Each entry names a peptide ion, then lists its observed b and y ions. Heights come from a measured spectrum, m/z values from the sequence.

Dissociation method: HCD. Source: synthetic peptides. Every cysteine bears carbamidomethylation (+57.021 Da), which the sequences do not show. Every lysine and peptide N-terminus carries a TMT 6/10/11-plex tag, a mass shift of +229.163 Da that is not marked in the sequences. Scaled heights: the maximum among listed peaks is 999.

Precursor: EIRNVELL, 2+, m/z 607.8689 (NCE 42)
132.102	232	y_1
245.186	174	y_2
359.213	546	b_1
371.724	465	b_4++
372.224	221	y_6++
421.258	174	b_5++
472.297	813	b_2
473.297	93	y_4
485.780	999	b_6++
542.322	116	b_7++
628.398	46	b_3
743.441	197	y_6
841.509	35	b_5
856.525	372	y_7
970.552	139	b_6

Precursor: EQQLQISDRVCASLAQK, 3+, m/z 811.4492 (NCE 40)
359.213	400	b_1
376.276	999	y_1
487.271	250	b_2
504.334	250	y_2
575.371	310	y_3
615.330	450	b_3
631.366	300	y_9++
664.362	60	b_9++
688.456	100	y_4
728.414	270	b_4
732.396	70	y_11++
775.488	200	y_5
788.938	90	y_12++
793.912	70	b_11++
846.525	150	y_6
856.473	440	b_5
872.946	70	b_13++
909.509	60	y_14++
929.488	90	b_14++
965.007	130	b_15++
969.557	180	b_6
1006.555	150	y_7
1029.036	90	b_16++
1037.568	130	y_16++
1056.589	80	b_7
1105.624	150	y_8
1171.616	210	b_8
1463.784	360	y_11

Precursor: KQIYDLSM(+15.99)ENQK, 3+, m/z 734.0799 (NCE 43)
294.218	120	b_1++
358.247	350	b_2++
376.276	270	y_1
414.789	180	b_3++
496.321	90	b_4++
504.334	120	y_2
553.834	999	b_5++
587.428	110	b_1
610.376	90	b_6++
618.377	130	y_3
653.892	80	b_7++
715.487	90	b_2
747.420	70	y_4
828.571	30	b_3
1106.661	90	b_5
1219.745	10	b_6

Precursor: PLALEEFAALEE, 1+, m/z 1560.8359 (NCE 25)
440.307	130	b_2
511.344	180	b_3
624.428	220	b_4
679.330	10	y_6
753.471	370	b_5
882.513	519	b_6
1029.582	599	b_7
1100.619	799	b_8
1171.656	999	b_9
1284.740	769	b_10
1413.783	470	b_11

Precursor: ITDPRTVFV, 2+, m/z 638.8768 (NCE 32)
265.155	10	y_2
343.254	50	b_1
444.302	10	b_2
559.329	999	b_3
580.337	10	b_8++
718.425	869	y_6

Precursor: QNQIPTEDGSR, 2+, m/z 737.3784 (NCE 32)
175.119	130	y_1
262.151	10	y_2
319.172	999	y_3
358.229	210	b_1
434.199	160	y_4
472.272	90	b_2
563.242	10	y_5
600.330	350	b_3
664.290	20	y_6
713.414	699	b_4
761.342	430	y_7
874.427	80	y_8
911.515	30	b_6
1002.485	40	y_9
1040.557	80	b_7
1116.528	150	y_10
1155.584	360	b_8
1212.606	10	b_9
1299.638	40	b_10

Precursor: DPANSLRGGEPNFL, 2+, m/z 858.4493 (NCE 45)
132.102	20	y_1
279.170	50	y_2
345.197	999	b_1
393.213	10	y_3
442.250	80	b_2
490.266	80	y_4
492.277	20	b_7++
513.287	140	b_3
613.820	20	b_10++
627.330	170	b_4
686.354	80	y_13++
714.362	200	b_5
827.446	50	b_6
889.453	20	y_8
1002.537	10	y_9
1089.569	10	y_10
1371.702	150	y_13

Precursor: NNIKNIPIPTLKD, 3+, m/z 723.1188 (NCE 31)
401.747	118	y_5++
521.824	235	b_5++
578.366	999	b_6++
626.893	118	b_7++
683.435	588	b_8++
802.487	411	y_5
1012.624	353	y_7

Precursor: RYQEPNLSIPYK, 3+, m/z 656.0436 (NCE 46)
193.639	50	b_1++
275.171	20	b_2++
318.700	70	y_3++
339.200	110	b_3++
376.276	949	y_1
386.271	150	b_1
403.722	290	b_4++
452.248	300	b_5++
509.269	899	b_6++
539.339	819	y_2
549.335	190	b_2
565.811	90	b_7++
609.327	60	b_8++
636.392	999	y_3
677.393	80	b_3
749.476	60	y_4
806.436	240	b_4
836.508	20	y_5
903.489	40	b_5
1017.531	380	b_6
1130.616	20	b_7
1217.648	60	b_8